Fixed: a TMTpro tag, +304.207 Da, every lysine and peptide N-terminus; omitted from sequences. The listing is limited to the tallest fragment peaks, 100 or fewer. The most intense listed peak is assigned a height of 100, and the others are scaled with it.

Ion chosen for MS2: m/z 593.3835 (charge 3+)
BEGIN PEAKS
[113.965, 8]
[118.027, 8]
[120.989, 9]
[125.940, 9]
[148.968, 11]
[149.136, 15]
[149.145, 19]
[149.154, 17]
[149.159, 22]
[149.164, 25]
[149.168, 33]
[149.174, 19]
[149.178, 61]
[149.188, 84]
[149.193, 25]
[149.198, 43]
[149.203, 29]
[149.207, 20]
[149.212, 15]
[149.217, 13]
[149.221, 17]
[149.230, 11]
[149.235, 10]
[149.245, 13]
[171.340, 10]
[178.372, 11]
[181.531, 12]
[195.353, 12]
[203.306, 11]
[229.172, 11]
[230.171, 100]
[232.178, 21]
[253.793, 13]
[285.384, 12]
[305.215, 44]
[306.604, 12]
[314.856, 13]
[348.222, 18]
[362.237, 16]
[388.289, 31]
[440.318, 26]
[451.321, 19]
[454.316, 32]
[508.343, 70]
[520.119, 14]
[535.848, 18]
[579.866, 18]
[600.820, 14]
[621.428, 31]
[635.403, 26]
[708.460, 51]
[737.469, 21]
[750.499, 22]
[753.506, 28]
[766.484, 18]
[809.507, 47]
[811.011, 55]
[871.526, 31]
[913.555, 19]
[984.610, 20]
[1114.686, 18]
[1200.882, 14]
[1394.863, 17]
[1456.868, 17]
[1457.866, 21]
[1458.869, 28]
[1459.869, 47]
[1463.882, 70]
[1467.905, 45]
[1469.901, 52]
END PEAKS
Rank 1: GKLYSLGK [0.99]
Error: +0.2 ppm
Share of listed intensity explained: 19%
Cleavages seen: 7 of 7
Source protein: 2',3'-cyclic-nucleotide 3'-phosphodiesterase (Cnp, P16330)
Location: 369-376
Order not fixed by the main ion series: none
Ion assignments: y(1) (451.321), y(2) (508.343), y(3) (621.428), y(4) (708.460), y(5) (871.526), y(6) (984.610), b(1) (362.237), b(3)²⁺ (454.316), b(4)²⁺ (535.848), intact tag (305.215)

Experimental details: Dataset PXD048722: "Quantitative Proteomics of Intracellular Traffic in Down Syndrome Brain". The sample was prepared from Mus musculus. Conditions of this sample: strain: Ts65Dn x B6C3F1 offspring; material: cerebral cortex synaptic fraction; extract: Triton-insoluble synaptic fraction. Digestion of the proteins employed trypsin. Instrument used: Orbitrap Fusion.